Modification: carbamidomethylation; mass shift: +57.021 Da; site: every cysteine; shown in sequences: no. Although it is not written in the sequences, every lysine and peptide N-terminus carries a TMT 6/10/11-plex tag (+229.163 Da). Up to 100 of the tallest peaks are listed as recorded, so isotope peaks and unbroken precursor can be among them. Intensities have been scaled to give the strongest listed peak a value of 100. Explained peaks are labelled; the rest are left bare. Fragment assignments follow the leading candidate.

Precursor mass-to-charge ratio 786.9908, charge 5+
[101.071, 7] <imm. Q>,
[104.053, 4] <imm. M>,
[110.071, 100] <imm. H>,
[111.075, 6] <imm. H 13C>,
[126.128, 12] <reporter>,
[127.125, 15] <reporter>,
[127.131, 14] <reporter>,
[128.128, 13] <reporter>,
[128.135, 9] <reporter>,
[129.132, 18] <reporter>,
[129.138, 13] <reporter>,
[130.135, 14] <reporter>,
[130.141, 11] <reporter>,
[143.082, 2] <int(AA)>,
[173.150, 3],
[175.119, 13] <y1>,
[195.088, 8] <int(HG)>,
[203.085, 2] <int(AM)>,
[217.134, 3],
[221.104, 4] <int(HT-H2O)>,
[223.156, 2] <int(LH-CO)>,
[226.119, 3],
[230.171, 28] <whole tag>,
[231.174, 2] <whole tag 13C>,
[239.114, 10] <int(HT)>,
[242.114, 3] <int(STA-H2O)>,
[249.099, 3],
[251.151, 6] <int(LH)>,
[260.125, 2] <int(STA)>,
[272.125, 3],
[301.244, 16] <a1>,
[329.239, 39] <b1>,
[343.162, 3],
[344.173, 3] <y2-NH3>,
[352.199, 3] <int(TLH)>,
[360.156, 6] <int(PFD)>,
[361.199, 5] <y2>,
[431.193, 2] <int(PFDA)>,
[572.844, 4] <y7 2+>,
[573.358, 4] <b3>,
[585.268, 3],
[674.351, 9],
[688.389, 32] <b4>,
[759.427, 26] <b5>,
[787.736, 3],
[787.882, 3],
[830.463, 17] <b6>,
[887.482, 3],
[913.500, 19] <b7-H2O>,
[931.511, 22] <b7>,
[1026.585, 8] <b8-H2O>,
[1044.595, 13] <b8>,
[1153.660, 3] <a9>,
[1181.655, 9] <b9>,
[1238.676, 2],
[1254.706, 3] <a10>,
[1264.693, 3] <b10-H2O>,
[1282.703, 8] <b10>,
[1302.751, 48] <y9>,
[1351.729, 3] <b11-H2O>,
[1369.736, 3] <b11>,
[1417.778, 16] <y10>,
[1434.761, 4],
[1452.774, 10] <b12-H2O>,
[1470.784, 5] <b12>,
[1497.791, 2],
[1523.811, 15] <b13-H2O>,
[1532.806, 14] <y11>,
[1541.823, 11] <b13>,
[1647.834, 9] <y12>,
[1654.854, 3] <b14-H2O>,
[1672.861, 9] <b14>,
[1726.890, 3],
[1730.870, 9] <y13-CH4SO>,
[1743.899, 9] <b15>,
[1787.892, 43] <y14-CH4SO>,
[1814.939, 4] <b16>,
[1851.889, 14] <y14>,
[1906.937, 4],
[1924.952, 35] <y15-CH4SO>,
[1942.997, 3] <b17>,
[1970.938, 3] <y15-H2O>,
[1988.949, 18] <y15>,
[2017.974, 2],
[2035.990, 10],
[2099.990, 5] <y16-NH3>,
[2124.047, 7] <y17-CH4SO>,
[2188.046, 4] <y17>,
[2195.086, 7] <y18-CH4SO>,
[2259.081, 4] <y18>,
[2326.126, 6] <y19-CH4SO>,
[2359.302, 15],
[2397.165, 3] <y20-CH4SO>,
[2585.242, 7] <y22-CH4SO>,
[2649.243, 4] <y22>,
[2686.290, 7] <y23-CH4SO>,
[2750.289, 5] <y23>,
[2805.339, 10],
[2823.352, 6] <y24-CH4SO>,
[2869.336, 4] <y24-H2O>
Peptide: VPFDAATLHTSTAMAAQHGM(ox)DDDGTGQKQIWR - near certain
Mods: oxidation on M20
Calculated monoisotopic mass: 3929.9195 Da
Explained intensity: 91%
Bonds covered: 24 of 31
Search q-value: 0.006
Source protein: Gelsolin (GSN, P06396)
Taxon: Homo sapiens
Observed mass: 3929.918 Da
Order not fixed by the main ion series: P2-F3, G19-M20, G24-T25, G26-I30

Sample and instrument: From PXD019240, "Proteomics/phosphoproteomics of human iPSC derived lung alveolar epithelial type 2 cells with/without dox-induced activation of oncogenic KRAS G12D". This sample is of Homo sapiens origin. Conditions of this sample: strain: iPSC line with NKX2-1 GFP and SFTPC tdTomato reporters; material: iPSC-derived alveolar epithelial type 2 cells; genotype: doxycycline-inducible KRAS G12D in AAVS1; extract: whole proteome; tmt mix: doxycycline vs vehicle. Protease: trypsin. MS used: Q Exactive HF-X. These are deconvoluted peaks, so an ion of higher charge, the precursor included, can appear at its 1+ m/z.